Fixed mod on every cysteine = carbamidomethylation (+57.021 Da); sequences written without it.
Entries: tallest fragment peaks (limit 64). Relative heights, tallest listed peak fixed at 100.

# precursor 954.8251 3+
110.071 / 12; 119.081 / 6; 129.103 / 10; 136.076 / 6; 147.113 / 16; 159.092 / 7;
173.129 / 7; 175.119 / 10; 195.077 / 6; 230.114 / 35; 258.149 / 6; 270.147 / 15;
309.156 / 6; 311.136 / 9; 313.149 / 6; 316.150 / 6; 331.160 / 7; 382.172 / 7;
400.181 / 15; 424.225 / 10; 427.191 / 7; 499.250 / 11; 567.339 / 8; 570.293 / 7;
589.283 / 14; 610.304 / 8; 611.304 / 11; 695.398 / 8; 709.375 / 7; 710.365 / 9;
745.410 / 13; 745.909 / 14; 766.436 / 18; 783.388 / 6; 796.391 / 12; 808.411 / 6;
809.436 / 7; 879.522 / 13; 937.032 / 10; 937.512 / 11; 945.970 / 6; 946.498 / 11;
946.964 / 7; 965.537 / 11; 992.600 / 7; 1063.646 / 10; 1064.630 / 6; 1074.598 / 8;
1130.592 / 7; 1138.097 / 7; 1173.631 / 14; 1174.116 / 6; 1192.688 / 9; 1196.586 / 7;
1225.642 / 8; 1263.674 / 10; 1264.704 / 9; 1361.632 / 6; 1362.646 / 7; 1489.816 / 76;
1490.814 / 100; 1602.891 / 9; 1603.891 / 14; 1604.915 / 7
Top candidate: not identified
Precursor neutral mass: 2861.453 Da

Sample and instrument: Sample: Bos taurus. Sample details: strain: Holstein; material: rumen epithelium. Enzymatic digestion was performed using trypsin. The peptide ions were fragmented by HCD; the mass spectrometer was Q Exactive HF.